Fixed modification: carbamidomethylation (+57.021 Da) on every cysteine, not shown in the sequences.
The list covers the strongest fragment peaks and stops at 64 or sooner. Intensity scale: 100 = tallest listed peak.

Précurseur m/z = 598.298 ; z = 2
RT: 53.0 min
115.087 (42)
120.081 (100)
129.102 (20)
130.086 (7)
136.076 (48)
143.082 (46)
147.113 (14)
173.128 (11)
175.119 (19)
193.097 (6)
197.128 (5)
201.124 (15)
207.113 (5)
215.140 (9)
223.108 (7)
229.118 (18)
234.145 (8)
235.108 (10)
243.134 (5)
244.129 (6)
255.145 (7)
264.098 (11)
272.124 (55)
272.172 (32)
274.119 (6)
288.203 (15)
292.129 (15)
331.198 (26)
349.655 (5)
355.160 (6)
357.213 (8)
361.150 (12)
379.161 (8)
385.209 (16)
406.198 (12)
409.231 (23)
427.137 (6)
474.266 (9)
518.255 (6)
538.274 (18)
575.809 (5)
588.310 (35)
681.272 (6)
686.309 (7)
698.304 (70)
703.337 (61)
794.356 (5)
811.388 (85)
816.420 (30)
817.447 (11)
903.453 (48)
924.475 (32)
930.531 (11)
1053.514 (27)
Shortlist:
1. [Carbamyl]-VEILCEHPR (firm)
Mods: carbamylation on the N-terminus | Backbone bonds with an ion: 8 of 8 | Order taken from the database: none
Matched peaks:
y1 175.119
y2 272.172
y3 409.231
y4 538.274
y5 698.304
y5++ 349.655
y6 811.388
y6++ 406.198
y7 924.475
y8 1053.514
b1 143.082
b2 272.124
b3 385.209
y2-NH3 255.145
y5-NH3 681.272
y6-NH3 794.356
y8-H2O++ 518.255
a1 115.087
a2 244.129
a3 357.213
int EI-CO 215.140
int EI 243.134
int CEH 427.137

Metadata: Source species: Homo sapiens. Digestion: trypsin. Fragment ions were generated by HCD.